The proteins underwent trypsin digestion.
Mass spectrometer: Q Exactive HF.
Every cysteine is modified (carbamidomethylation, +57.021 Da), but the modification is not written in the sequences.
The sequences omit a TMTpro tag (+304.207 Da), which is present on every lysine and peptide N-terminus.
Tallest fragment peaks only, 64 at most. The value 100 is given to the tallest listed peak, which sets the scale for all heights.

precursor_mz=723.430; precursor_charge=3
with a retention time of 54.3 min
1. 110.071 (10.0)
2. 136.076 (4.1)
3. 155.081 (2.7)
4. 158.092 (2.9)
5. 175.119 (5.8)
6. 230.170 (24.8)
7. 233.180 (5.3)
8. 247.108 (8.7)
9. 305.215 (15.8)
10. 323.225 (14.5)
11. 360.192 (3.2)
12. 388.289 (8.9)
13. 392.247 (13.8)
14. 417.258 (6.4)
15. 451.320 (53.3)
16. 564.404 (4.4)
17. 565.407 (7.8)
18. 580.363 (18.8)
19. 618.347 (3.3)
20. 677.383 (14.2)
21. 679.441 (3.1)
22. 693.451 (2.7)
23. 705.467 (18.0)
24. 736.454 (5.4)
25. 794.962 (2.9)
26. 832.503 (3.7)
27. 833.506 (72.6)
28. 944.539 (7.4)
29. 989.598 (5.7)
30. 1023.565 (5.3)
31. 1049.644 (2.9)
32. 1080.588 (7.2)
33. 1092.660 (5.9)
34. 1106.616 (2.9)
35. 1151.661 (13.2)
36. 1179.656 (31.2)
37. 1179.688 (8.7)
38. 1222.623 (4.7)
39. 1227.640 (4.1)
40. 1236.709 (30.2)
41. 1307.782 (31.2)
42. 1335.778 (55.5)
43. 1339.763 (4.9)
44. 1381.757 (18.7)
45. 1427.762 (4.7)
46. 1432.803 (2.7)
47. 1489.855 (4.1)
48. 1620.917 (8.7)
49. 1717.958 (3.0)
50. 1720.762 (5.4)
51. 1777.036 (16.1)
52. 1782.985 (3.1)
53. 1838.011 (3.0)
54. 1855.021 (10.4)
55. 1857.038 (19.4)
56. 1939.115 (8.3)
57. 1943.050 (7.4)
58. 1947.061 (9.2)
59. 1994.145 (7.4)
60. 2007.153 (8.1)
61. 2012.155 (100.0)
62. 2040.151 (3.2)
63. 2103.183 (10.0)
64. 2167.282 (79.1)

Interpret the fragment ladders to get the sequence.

The precursor at m/z 723.430 with charge 3+ has a neutral mass of 2167.268 Da.

The y series goes from the C-terminus, and its starting value is water plus a proton (19.018):
y1 451.320: +432.302 = K(+304.21)
y2 580.363: +129.043 = E
y ion 736.454: +156.091 = tentatively R, or G + V, order unknown
y ion 833.506: +97.052 = P
y ion 989.598: +156.092 = tentatively R, or G + V, order unknown
y ion 1777.036: +787.438 = an unread stretch
Remainder from the last y ion to MH+: 391.24 = S with the terminal +304.21

b series read N-terminus first; origin at a proton (1.007):
b1 392.247: +391.240 = S with the terminal +304.21
b3 618.347: +226.100 = tentatively E + P, order unknown
b5 1179.688: +561.341 = tentatively E + K(+304.21), order unknown
b6 1236.709: +57.021 = G
b7 1335.778: +99.069 = V
b9 1489.855: +154.077 = tentatively G + P, order unknown
b11 1717.958: +228.103 = tentatively D + L/I, or E + V, or M + P, or N + N, order unknown
Delta (MH+ - H2O - last b): 432.31 = K(+304.21)

From b 1489.855, y 736.454 and the neutral mass: 57.03 = G
From b 1489.855, y 580.363 and the neutral mass: 99.06 = V

Combined: S[gap 226.100][gap 561.341]GVPGVEK. These steps give only the mass of each gap.

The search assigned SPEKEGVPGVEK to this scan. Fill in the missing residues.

Gap 226.100 -> PE (226.095)
Gap 561.341 -> K(+304.21)E (561.345)
Calculated mass 2167.267 Da; observed 2167.268 Da.

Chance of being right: 99%
Ions assigned:
305.215 intact tag
392.247 b(1)
417.258 y(5)++
451.320 y(1)
580.363 y(2)
618.347 b(3)
736.454 y(4)
794.962 b(10)++
833.506 y(5)
944.539 internal PEKEGV
989.598 y(7)
1179.688 b(5)
1236.709 b(6)
1307.782 a(7)
1335.778 b(7)
1489.855 b(9)
1717.958 b(11)
1777.036 y(11)